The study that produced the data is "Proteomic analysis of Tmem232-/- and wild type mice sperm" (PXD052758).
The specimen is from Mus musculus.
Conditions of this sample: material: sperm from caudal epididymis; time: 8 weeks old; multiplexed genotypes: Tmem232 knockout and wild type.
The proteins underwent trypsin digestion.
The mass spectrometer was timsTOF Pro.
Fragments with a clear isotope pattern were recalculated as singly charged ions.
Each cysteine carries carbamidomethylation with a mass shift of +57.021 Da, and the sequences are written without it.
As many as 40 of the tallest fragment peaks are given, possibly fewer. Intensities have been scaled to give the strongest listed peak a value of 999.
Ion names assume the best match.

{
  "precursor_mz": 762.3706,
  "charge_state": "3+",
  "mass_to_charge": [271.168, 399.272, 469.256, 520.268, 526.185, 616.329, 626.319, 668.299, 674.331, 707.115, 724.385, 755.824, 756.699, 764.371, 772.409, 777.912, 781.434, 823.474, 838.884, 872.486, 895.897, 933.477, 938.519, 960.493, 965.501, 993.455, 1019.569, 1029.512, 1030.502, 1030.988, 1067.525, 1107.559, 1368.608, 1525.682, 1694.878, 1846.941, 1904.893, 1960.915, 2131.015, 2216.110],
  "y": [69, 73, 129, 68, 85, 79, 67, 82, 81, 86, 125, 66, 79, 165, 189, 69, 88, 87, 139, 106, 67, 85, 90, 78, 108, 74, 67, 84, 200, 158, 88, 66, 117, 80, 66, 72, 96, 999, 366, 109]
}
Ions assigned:
469.256: y4
616.329: y5 +F
772.409: y7 +GV
895.897: y16²⁺
1960.915: y18 +GI
1030.502: y19²⁺ +V
2131.015: y20 +A
756.699: parent-NH3³⁺
Top hit: GPAVGIDLGTTYSCVGVFQHGK plus a sodium ion in place of a proton (+21.982 Da), site not determined (40%) / other (60%)
Neutral mass: 2284.090 Da